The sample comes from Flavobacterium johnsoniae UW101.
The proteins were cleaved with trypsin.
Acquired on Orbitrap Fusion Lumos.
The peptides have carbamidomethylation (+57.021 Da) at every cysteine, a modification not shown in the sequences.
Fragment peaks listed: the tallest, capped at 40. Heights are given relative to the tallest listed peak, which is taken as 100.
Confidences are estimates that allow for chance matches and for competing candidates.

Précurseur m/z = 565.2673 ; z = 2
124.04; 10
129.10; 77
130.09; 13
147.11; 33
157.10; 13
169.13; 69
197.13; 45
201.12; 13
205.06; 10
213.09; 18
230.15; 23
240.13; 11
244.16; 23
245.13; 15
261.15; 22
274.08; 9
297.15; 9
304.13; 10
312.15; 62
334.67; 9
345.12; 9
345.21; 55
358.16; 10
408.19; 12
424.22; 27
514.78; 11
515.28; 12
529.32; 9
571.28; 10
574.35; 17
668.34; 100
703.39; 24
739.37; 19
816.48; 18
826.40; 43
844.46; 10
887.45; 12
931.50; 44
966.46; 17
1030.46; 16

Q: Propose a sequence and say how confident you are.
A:
- VGM[+15.9949]SAPFYNK [very high]

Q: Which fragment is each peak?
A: a2 at 129.10; y1-NH3 at 130.09; y1 at 147.11; b2 at 157.10; int. GM[+15.9949] at 205.06; b3-CH4SO at 240.13; int. PF at 245.13; y2 at 261.15; b3 at 304.13; y5²⁺ at 334.67; int. PFY at 408.19; y3 at 424.22; y4 at 571.28; y5 at 668.34; y6 at 739.37; y7 at 826.40; y9-CH4SO at 966.46; y9 at 1030.46

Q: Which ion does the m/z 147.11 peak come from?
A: m/z 147.11 is labelled y1, which refers to the last residue (K), charge 1+.

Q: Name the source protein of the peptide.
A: Pectin or pectate lyase-like protein Polysaccharide lyase family 1 (Fjoh_4098, A5FCG0), residues 84 to 93.

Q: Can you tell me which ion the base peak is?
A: The peak at m/z 668.34 belongs to y5, i.e. the last 5 residues (PFYNK), charge 1+.

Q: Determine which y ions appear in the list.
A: y1, y2, y3, y4, y5, y6, y7 and y9.